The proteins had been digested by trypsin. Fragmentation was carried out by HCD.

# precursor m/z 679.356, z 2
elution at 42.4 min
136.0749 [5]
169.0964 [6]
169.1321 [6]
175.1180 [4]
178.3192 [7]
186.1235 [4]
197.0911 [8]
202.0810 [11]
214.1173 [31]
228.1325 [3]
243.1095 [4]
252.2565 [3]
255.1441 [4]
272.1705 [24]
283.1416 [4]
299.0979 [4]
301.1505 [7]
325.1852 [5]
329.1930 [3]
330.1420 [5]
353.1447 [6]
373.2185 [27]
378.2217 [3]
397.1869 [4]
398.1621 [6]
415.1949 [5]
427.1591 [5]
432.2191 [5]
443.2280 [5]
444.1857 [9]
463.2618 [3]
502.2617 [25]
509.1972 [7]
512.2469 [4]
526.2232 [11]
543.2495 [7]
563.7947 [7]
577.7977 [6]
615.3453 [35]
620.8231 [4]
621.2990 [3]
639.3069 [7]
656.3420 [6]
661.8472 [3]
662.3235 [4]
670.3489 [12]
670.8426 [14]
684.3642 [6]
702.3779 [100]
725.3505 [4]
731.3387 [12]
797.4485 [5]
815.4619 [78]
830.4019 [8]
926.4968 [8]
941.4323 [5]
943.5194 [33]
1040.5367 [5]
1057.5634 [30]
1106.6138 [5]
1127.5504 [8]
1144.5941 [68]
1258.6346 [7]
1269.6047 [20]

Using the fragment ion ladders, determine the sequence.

At charge 2+, a precursor m/z of 679.356 gives a neutral mass of 1356.697 Da.

y series (read from the C-terminus; start 19.018, water plus a proton):
y1 175.1180: +156.1002 = R
y2 272.1705: +97.0525 = P
y3 373.2185: +101.0480 = T
y4 502.2617: +129.0432 = E
y5 615.3453: +113.0836 = L/I
y6 702.3779: +87.0326 = S
y7 815.4619: +113.0840 = L/I
y8 943.5194: +128.0575 = Q
y9 1057.5634: +114.0440 = N
y10 1144.5941: +87.0307 = S
y11 1258.6346: +114.0405 = N
Intact peptide (MH+) less the final y ion: 99.07 = V

b ions: N-terminus first, starting mass one proton (1.007):
b2 214.1173: +213.1100 = a gap consistent with G + R, or N + V
b3 301.1505: +87.0332 = S
b4 415.1949: +114.0444 = N
b5 543.2495: +128.0546 = Q
b6 656.3420: +113.0925 = L/I

The spectrum is assigned to VNSNQLSLETPR, calculated mass 1356.700 Da. Caveat: nothing in these steps tells L from I.

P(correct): 0.99
Fragment annotation:
702.3779	y(6)
815.4619	y(7)
1144.5941	y(10)
615.3453	y(5)
943.5194	y(8)
214.1173	b(2)
1057.5634	y(9)
373.2185	y(3)
502.2617	y(4)
272.1705	y(2)
670.8426	p-NH3(2+)
670.3489	p-H2O(2+)
526.2232	b(5)-NH3
202.0810	int(NS)
444.1857	int(NSNQ)
926.4968	y(8)-NH3
197.0911	b(2)-NH3
563.7947	y(10)-H2O(2+)
639.3069	b(6)-NH3
301.1505	b(3)
1258.6346	y(11)
543.2495	b(5)
684.3642	y(6)-H2O
656.3420	b(6)
398.1621	b(4)-NH3
330.1420	int(SNQ)
415.1949	b(4)
1040.5367	y(9)-NH3
797.4485	y(7)-H2O
175.1180	y(1)
243.1095	int(NQ)
186.1235	a(2)
397.1869	b(4)-H2O
255.1441	y(2)-NH3
283.1416	b(3)-H2O
620.8231	y(11)-H2O(2+)
725.3505	b(7)-H2O
463.2618	y(8)-H2O(2+)